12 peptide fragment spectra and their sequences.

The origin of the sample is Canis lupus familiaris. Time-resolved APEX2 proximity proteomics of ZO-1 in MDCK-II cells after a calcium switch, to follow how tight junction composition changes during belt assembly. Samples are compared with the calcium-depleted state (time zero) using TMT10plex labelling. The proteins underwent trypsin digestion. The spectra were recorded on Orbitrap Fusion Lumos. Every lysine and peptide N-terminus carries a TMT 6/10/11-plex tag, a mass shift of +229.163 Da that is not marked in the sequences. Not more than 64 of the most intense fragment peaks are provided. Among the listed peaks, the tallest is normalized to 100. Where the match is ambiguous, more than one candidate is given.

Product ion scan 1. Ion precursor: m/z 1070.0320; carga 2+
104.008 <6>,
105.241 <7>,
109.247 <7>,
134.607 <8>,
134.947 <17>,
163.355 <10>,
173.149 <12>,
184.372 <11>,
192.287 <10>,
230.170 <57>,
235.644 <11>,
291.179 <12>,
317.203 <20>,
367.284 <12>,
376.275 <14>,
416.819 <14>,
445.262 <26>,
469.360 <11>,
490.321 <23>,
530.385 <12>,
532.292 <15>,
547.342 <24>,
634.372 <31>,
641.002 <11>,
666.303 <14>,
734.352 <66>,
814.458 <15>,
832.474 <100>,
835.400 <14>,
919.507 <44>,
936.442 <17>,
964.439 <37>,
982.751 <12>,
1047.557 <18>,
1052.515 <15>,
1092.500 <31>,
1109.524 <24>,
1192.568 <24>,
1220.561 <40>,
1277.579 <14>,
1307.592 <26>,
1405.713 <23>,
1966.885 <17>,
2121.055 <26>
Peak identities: whole tag 230.170 | b1 317.203 | y1 376.275 | b2 445.262 | y3 490.321 | b3 532.292 | y4 547.342 | y5 634.372 | b5 734.352 | y7-H2O 814.458 | y7 832.474 | b6 835.400 | y8 919.507 | a7 936.442 | b7 964.439 | y9 1047.557 | b8 1092.500 | a9 1192.568 | b9 1220.561 | b10 1307.592 | y12 1405.713
Peptide call: SQSSDTEQQSPTSGGGK
ID confidence: 99%
Could also be: none
Elemental formula: C80[13C]8H145N23[15N]2O36
Intensity explained: 69%
Bond coverage: 13 of 16

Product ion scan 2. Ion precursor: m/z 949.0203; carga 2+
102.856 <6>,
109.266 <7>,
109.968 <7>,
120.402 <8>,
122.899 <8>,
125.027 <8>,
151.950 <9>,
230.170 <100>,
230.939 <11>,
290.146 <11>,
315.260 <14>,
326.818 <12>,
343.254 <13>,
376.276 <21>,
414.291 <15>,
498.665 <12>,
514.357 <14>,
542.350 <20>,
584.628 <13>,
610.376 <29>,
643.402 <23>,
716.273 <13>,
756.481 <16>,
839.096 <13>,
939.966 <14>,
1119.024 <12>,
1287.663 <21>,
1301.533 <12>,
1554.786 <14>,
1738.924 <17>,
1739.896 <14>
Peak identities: whole tag 230.170 | a1 315.260 | b1 343.254 | y1 376.276 | b2 414.291 | a4 514.357 | b4 542.350 | y3 610.376 | b5 643.402 | b6 756.481 | b11 1287.663 | y13 1554.786
Peptide call: LAGATISEAEDFSK
ID confidence: 99%
Could also be: none
Elemental formula: C78[13C]8H139N17[15N]2O28
Intensity explained: 59%
Bond coverage: 7 of 13

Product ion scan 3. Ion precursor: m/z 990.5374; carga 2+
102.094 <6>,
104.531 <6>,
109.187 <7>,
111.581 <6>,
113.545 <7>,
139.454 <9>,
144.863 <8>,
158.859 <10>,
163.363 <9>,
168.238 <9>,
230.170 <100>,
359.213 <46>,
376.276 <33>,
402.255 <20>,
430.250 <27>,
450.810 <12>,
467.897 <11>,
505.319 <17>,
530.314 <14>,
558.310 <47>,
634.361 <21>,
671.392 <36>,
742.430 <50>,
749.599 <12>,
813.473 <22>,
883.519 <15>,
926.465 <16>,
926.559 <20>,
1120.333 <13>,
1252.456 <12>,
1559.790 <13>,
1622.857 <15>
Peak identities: whole tag 230.170 | b1 359.213 | y1 376.276 | a2 402.255 | b2 430.250 | y2 505.319 | a3 530.314 | b3 558.310 | y3 634.361 | b4 671.392 | b5 742.430 | b6 813.473 | y5 926.465 | b7 926.559
Peptide call: EAQLAALQYEEEK
ID confidence: 99%
Could also be: none
Elemental formula: C82[13C]8H144N18[15N]2O29
Intensity explained: 73%
Bond coverage: 11 of 12

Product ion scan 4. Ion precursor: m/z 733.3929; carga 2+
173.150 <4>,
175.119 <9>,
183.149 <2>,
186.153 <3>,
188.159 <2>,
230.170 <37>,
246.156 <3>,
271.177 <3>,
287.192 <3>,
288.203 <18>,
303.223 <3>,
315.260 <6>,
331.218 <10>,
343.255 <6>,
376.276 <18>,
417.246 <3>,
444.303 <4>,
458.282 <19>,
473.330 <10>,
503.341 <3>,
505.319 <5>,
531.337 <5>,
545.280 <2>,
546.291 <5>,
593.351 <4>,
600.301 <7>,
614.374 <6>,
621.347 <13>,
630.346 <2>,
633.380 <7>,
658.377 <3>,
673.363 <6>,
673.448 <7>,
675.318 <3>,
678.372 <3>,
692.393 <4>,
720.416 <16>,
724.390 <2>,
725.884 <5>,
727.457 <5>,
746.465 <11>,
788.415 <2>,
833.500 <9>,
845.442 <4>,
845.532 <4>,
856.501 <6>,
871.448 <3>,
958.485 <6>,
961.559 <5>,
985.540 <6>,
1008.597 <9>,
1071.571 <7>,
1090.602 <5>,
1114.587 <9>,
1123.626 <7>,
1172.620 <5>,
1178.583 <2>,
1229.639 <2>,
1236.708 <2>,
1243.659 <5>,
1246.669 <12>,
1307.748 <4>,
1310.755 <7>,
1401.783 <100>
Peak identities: y1 175.119 | whole tag 230.170 | y2-NH3 271.177 | y2 288.203 | a1 303.223 | b1 331.218 | y3 417.246 | b2 444.303 | a3 503.341 | b3 531.337 | y4 546.291 | b4-CH4SO 614.374 | b4 678.372 | parent-H2O^2 724.390 | b5-CH4SO 727.457 | y6 788.415 | b6-CH4SO 856.501 | y7-CH4SO 871.448 | y8-CH4SO 958.485 | b7-CH4SO 985.540 | y9-CH4SO 1071.571 | b8-CH4SO 1114.587 | b8 1178.583
Peptide call: TLSM(ox)IEEEIR
ID confidence: 90%
Could also be: none
Elemental formula: C59[13C]4H109N14[15N]O22S
Intensity explained: 31%
Bond coverage: 8 of 9

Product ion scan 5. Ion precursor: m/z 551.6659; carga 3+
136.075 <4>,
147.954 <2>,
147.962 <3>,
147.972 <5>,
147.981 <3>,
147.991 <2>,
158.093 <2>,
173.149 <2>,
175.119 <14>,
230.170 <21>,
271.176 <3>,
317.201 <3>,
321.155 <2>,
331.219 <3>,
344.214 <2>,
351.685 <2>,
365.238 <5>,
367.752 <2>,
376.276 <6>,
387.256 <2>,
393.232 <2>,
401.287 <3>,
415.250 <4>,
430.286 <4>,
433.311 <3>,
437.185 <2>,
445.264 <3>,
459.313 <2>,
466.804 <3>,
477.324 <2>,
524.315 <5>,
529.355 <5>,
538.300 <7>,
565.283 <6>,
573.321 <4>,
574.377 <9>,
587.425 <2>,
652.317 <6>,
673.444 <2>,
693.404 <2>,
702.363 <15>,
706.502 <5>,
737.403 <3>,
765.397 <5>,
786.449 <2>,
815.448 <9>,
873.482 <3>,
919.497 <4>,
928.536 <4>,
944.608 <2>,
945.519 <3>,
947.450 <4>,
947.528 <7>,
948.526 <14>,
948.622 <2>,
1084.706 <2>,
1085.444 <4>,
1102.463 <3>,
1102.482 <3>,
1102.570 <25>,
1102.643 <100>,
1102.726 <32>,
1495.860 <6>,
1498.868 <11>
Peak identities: whole tag 230.170 | b2^2 367.752 | y1 376.276 | y2-H2O 459.313 | y2 477.324 | b5^2 524.315 | b1 587.425 | y4 693.404 | a2 706.502 | y6 919.497
Peptide call: KFPESETK
ID confidence: 90%
Could also be: none
Elemental formula: C67[13C]12H128N13[15N]3O21
Intensity explained: 12%
Bond coverage: 6 of 7

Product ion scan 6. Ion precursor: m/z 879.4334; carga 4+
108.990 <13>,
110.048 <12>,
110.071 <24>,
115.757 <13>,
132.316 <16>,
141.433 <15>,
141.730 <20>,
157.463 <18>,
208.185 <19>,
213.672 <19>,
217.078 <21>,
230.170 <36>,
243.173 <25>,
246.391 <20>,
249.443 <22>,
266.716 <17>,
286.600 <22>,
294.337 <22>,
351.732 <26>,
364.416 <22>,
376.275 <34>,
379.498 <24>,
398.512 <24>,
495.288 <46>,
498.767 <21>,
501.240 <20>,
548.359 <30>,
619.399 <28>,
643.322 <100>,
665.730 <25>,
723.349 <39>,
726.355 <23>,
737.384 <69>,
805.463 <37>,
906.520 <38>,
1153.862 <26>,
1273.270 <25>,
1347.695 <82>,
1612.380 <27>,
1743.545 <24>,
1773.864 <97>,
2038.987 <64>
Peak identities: H immonium 110.071 | whole tag 230.170 | b2^2 351.732 | y1 376.275 | y3 548.359 | y4 619.399 | b18^3 723.349 | b11^2 737.384 | y6 805.463 | y7 906.520 | y11 1347.695 | b15 1773.864 | b17 2038.987
Peptide call: KDEGEGVGGADGAGDHQEPSQETGEATAK
ID confidence: 90%
Could also be: none
Elemental formula: C136[13C]12H235N38[15N]3O57
Intensity explained: 46%
Bond coverage: 10 of 28

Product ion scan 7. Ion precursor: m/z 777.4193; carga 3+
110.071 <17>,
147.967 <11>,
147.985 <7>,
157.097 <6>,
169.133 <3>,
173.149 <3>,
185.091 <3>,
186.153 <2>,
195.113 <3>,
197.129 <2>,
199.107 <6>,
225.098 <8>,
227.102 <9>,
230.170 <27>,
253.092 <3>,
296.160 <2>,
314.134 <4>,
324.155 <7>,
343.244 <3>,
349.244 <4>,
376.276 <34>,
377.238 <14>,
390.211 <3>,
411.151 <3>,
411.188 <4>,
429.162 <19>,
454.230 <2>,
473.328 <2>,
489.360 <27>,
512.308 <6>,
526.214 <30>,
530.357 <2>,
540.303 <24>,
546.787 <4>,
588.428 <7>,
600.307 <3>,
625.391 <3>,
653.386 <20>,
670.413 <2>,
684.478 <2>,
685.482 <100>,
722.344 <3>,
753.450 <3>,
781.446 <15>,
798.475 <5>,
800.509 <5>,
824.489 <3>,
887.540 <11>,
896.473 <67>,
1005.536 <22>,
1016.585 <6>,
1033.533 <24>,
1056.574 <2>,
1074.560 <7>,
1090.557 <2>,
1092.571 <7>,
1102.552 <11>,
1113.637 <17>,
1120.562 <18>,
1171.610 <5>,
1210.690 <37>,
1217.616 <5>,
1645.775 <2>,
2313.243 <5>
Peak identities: H immonium 110.071 | int SP-CO 157.097 | int PV-CO 169.133 | int SP 185.091 | int PP 195.113 | int PV 197.129 | int PE-CO 199.107 | int HS 225.098 | int PE 227.102 | whole tag 230.170 | int DH 253.092 | int PES 314.134 | int PPE 324.155 | y4^2 343.244 | a1 349.244 | y1 376.276 | b1 377.238 | int SPPE 411.188 | int PESD 429.162 | y2 489.360 | a2 512.308 | int PPESD 526.214 | b2 540.303 | y3 588.428 | b8-H2O^2 600.307 | a3 625.391 | b3 653.386 | y4 685.482 | a4 753.450 | b4 781.446 | y5 800.509 | y6 887.540 | b5 896.473 | a6 1005.536 | y7 1016.585 | b6 1033.533 | a7 1092.571 | b7-H2O 1102.552 | y8 1113.637 | b7 1120.562 | y9 1210.690 | b8 1217.616 | b12 1645.775
Peptide call: FYLQDHSPPESDPVLK
ID confidence: 99%
Could also be: none
Elemental formula: C102[13C]8H166N22[15N]2O31
Intensity explained: 89%
Bond coverage: 15 of 15

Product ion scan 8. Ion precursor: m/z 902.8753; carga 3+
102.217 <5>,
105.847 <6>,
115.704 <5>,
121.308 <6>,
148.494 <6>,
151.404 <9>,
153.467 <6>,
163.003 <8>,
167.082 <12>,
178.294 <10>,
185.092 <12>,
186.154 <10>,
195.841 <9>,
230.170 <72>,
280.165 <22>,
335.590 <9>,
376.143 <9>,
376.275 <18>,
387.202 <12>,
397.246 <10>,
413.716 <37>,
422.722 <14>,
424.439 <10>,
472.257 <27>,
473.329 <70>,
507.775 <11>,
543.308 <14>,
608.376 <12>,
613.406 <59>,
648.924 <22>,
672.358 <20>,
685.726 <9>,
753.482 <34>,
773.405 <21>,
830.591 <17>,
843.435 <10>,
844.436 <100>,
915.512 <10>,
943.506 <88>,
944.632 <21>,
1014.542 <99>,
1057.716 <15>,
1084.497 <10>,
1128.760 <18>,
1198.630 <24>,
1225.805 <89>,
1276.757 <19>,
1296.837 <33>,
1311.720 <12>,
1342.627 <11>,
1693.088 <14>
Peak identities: int PS-H2O 167.082 | int PS 185.092 | whole tag 230.170 | y1 376.275 | b2-H2O 397.246 | y2 473.329 | b3 543.308 | y7^2 613.406 | y8^2 648.924 | b4 672.358 | int PALNK 753.482 | b5 773.405 | y3 830.591 | b6 844.436 | a7 915.512 | b7 943.506 | y4 944.632 | b8 1014.542 | y5 1057.716 | y6 1128.760 | b10 1198.630 | y7 1225.805 | y8 1296.837 | b11 1311.720 | y12 1693.088
Peptide call: QGQETAVAPSLVAPALNKPK
ID confidence: 99%
Could also be: none
Elemental formula: C113[13C]12H211N28[15N]3O34
Intensity explained: 75%
Bond coverage: 16 of 19

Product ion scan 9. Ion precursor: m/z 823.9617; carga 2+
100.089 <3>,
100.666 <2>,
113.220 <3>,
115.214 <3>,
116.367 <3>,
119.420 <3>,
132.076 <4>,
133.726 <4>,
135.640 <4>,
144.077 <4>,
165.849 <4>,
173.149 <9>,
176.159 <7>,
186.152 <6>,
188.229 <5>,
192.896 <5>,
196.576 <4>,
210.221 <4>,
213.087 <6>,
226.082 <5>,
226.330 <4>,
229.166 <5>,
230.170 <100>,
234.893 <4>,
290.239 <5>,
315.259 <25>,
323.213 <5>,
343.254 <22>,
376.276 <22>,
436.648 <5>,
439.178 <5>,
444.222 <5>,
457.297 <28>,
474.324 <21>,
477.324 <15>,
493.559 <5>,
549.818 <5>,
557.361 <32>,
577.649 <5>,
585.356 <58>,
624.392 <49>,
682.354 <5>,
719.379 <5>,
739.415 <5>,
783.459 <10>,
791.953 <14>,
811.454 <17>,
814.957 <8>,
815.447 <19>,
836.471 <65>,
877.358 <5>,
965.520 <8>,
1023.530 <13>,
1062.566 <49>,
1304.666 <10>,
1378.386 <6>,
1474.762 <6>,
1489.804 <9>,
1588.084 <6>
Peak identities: int PD 213.087 | whole tag 230.170 | a1 315.259 | b1 343.254 | y1 376.276 | b2 457.297 | y2 477.324 | a3 557.361 | b3 585.356 | y3 624.392 | y4 739.415 | a5 783.459 | b5 811.454 | parent-H2O^2 814.957 | parent-NH3^2 815.447 | y5 836.471 | y6 965.520 | b7 1023.530 | y7 1062.566 | y9 1304.666
Peptide call: LNQPEPDFTK
ID confidence: 99%
Could also be: none
Elemental formula: C69[13C]8H121N15[15N]2O22
Intensity explained: 73%
Bond coverage: 9 of 9

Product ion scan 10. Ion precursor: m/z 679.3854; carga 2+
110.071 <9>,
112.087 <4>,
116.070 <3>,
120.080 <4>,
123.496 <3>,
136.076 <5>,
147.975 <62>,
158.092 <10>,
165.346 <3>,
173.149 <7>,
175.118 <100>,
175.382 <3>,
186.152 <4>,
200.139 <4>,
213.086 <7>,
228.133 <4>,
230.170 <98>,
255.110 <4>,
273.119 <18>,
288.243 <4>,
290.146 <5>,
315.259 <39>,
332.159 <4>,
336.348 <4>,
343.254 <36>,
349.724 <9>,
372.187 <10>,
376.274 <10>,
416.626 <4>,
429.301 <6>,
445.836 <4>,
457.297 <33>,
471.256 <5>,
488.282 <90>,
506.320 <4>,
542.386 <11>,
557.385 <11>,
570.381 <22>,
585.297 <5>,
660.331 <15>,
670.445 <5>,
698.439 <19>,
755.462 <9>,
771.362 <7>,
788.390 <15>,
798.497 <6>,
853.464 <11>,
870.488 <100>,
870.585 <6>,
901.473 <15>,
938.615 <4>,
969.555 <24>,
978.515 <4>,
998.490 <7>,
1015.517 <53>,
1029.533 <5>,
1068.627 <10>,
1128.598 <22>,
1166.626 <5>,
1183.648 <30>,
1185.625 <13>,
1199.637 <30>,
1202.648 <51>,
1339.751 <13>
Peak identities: R-NH3 immonium 112.087 | y1-NH3 158.092 | y1 175.118 | int NL-CO 200.139 | int NL 228.133 | whole tag 230.170 | y2-NH3 273.119 | y2 290.146 | a1 315.259 | b1 343.254 | y3-NH3 372.187 | a2 429.301 | b2 457.297 | y4-NH3 471.256 | y4 488.282 | a3 542.386 | b3 570.381 | y5-H2O 585.297 | y6 660.331 | a4 670.445 | b4 698.439 | b5 755.462 | y7-NH3 771.362 | y7 788.390 | b6-NH3 853.464 | b6 870.488 | y8 901.473 | b7 969.555 | y9-NH3 998.490 | y9 1015.517 | b8 1068.627 | b9-NH3 1166.626 | b9 1183.648
Peptide call: INLQGDVVDR
ID confidence: 99%
Could also be: none
Elemental formula: C55[13C]4H101N16[15N]O19
Intensity explained: 72%
Bond coverage: 9 of 9

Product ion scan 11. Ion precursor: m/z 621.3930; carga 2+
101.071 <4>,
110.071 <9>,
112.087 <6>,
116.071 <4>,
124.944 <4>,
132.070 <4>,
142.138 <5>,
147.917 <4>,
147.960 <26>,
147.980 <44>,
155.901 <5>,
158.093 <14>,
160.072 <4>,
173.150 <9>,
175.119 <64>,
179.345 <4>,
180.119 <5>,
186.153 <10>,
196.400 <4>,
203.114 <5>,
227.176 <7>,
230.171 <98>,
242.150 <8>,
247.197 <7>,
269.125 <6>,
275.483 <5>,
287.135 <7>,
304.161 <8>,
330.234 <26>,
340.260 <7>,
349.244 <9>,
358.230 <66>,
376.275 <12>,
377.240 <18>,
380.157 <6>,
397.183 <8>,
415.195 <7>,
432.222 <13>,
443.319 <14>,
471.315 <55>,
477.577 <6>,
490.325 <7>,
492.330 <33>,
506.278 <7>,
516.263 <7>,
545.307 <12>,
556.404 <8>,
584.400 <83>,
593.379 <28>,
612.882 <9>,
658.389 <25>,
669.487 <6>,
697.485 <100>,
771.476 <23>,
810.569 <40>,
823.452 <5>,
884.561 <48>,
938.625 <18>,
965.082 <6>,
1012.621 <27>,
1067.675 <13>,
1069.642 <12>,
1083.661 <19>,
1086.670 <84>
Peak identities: Q immonium 101.071 | R-NH3 immonium 112.087 | y1-NH3 158.093 | y1 175.119 | int LL 227.176 | whole tag 230.171 | int IQ 242.150 | y2-NH3 287.135 | y2 304.161 | a1 330.234 | int LLL 340.260 | b1 358.230 | y6-H2O^2 377.240 | y3-NH3 415.195 | y3 432.222 | a2 443.319 | b2 471.315 | y4 545.307 | a3 556.404 | b3 584.400 | parent-NH3^2 612.882 | y5 658.389 | a4 669.487 | b4 697.485 | y6 771.476 | b5 810.569 | y7 884.561 | b6 938.625 | b7 1067.675
Peptide call: QLLLIQER
ID confidence: 99%
Could also be: none
Elemental formula: C53[13C]4H101N14[15N]O15
Intensity explained: 65%
Bond coverage: 7 of 7

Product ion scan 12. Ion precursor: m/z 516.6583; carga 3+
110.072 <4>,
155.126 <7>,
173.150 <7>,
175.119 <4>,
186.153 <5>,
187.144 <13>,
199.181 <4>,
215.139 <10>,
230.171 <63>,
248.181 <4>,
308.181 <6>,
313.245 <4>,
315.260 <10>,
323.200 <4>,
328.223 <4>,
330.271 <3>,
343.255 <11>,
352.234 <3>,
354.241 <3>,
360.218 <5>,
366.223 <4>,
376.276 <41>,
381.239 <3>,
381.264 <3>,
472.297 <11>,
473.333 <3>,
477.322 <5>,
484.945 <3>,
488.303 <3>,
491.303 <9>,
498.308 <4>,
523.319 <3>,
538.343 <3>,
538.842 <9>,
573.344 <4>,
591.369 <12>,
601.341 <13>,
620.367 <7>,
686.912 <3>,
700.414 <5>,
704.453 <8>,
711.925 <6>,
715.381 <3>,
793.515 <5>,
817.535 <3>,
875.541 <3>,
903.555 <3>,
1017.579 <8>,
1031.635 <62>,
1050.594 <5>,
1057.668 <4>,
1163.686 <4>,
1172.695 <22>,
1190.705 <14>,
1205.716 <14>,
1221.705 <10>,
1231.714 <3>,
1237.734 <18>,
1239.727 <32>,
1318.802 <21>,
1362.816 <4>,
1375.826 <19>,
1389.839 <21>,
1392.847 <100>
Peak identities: whole tag 230.171 | a1 315.260 | b1 343.255 | y1 376.276 | b2 472.297 | y2 491.303 | y5^2 538.842 | a3 573.344 | b3 601.341 | b4 700.414 | b5 1057.668 | b6 1172.695 | y6 1205.716
Peptide call: LEEVKDK
ID confidence: 95%
Could also be: none
Elemental formula: C61[13C]12H125N12[15N]3O20
Intensity explained: 30%
Bond coverage: 6 of 6